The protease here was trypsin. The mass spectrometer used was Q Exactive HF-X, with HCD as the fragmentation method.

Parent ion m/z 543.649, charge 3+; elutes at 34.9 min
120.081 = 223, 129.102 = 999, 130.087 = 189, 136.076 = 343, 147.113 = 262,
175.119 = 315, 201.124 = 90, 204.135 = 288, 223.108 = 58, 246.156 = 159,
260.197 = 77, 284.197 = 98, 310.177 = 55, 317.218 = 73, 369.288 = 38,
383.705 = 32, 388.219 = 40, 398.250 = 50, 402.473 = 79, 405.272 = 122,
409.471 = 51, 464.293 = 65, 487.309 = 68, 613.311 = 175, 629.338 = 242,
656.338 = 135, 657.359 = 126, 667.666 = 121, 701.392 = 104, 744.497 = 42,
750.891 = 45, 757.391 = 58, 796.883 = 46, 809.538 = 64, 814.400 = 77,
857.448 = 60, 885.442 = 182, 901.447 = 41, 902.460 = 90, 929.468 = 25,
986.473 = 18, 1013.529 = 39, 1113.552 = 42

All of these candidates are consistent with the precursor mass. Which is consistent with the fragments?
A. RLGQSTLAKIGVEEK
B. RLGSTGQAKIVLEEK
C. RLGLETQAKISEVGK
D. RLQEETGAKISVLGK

Answer: D

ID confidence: very strong
Matched peaks: y1-H2O+ at 129.102 | y1-NH3+ at 130.087 | y1+ at 147.113 | y2+ at 204.135 | y3+ at 317.218 | b3+ at 398.250 | y10++ at 487.309 | b5+ at 656.338 | y7+ at 744.497 | b6+ at 757.391 | b7+ at 814.400 | a8+ at 857.448 | b8+ at 885.442 | b9+ at 1013.529